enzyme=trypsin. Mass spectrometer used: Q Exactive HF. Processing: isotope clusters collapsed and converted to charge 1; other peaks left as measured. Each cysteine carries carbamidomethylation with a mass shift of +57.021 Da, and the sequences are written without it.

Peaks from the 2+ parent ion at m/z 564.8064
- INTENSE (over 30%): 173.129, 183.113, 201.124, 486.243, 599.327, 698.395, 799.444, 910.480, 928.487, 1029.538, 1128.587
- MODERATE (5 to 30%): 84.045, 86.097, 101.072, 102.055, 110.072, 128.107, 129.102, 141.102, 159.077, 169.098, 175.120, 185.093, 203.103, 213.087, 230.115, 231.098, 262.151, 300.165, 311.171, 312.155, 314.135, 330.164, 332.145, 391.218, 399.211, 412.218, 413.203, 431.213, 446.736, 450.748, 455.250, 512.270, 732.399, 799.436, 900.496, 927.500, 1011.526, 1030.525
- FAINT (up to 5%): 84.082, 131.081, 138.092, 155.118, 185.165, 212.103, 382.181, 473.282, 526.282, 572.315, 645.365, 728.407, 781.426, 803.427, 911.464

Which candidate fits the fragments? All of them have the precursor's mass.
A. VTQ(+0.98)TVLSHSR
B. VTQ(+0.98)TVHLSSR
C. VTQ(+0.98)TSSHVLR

Option A. Matched fragment ions of the b and y series: 13 for A, 11 for B and 8 for C.

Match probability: 0.99
Peak labels: imm. L/I = 86.097, imm. H = 110.072, a2 = 173.129, y1 = 175.120, b2-H2O = 183.113, b2 = 201.124, internal-TQ(+0.98)-CO = 203.103, internal-TQ(+0.98)-H2O = 213.087, internal-TQ(+0.98) = 231.098, y2 = 262.151, y5²⁺ = 300.165, b3-H2O = 312.155, internal-TQ(+0.98)T-H2O = 314.135, b3 = 330.164, internal-TQ(+0.98)T = 332.145, y3-NH3 = 382.181, y7-H2O²⁺ = 391.218, y3 = 399.211, b4-H2O = 413.203, b4 = 431.213, y4 = 486.243, b5-H2O = 512.270, y5 = 599.327, y6 = 698.395, y7-H2O = 781.426, y7 = 799.444, y8-H2O = 910.480, y8-NH3 = 911.464, y8 = 928.487, y9-H2O = 1011.526, y9 = 1029.538